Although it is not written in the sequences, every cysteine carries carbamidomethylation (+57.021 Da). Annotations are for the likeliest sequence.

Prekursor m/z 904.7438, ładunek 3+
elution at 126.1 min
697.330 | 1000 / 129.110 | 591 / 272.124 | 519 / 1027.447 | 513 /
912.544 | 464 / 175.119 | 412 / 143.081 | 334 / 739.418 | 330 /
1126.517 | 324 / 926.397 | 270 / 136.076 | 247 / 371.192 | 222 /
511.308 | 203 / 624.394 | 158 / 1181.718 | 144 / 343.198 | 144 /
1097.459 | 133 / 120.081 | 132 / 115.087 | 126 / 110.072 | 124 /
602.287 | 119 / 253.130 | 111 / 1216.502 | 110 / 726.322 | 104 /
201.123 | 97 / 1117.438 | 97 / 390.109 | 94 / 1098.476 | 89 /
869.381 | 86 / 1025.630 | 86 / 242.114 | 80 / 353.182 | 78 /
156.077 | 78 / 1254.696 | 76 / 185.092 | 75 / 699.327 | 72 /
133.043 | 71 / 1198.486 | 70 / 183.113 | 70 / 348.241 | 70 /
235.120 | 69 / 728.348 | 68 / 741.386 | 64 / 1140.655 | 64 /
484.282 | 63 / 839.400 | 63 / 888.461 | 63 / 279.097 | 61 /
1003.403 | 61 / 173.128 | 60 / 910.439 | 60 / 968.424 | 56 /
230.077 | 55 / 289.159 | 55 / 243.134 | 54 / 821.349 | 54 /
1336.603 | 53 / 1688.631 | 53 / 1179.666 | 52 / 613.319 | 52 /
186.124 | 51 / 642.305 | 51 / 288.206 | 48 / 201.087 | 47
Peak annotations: 175.119 (y(1)) | 697.330 (y(5)) | 869.381 (y(7)) | 926.397 (y(8)) | 1027.447 (y(9)) | 1126.517 (y(10)) | 143.081 (b(2)) | 272.124 (b(3)) | 371.192 (b(4)) | 642.305 (b(7)) | 353.182 (b(4)-H2O) | 115.087 (a(2)) | 343.198 (a(4)) | 173.128 (internal VT-CO) | 183.113 (internal VT-H2O) | 185.092 (internal PS) | 201.087 (internal AE) | 201.123 (internal VT) | 230.077 (internal DN) | 243.134 (internal IE) | 279.097 (internal YD) | 390.109 (internal CDN) | 613.319 (internal PSSVIE) | 120.081 (Imm-F) | 133.043 (Imm-C(cam)) | 136.076 (Imm-Y)
Ranked matches:
1) AAEVPSSVIEDCDNVVTGGDPFYDR (prob. 90%)
Mods: only the fixed ones; Calculated mass: 2711.2021 Da; Mass error: +2.8 ppm; Share of listed intensity explained: 55%; Cleavages seen: 10 of 24; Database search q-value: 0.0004; Measured neutral mass: 2711.210 Da; Order not shown by the fragments: P5-S7, V8-V15, G19-D20, P21-D24

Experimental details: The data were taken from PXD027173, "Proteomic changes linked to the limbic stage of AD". Material from Homo sapiens was analysed. Conditions of this sample: material: brain tissue, entorhinal cortex; clinical group: Alzheimer's disease (Braak stage III-IV); extract: NAS-d3 chemical acetylation, unenriched peptides (global proteome and acetylome). The proteins had been digested by trypsin. Fragmentation by HCD; spectra measured on Q Exactive HF.